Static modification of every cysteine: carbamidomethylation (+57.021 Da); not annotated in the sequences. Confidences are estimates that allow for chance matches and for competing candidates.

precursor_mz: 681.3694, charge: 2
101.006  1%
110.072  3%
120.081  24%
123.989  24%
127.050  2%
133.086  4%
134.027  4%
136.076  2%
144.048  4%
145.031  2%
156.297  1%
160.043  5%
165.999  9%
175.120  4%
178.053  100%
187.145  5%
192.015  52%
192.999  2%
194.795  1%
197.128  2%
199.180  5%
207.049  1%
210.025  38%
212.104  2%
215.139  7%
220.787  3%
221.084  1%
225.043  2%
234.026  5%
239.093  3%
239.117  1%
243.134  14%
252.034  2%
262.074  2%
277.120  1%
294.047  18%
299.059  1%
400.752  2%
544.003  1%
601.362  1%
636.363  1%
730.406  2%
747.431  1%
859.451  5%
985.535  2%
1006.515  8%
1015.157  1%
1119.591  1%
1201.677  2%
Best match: LEIFEEEIALR
Estimated confidence: 99%
Error: +0.3 ppm
Bond coverage: 6 of 10
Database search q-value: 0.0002
Order not shown by the fragments: L1-E2, E7-L10
Fragment assignments:
120.08  immonium F
175.12  y1
215.14  a2
243.13  b2
601.36  y5
730.41  y6
859.45  y7
1006.52  y8
1119.59  y9

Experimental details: The proteins had been digested by trypsin. The instrument used was Orbitrap Fusion. Fragment m/z values are singly charged equivalents where a charge could be assigned, and as recorded otherwise.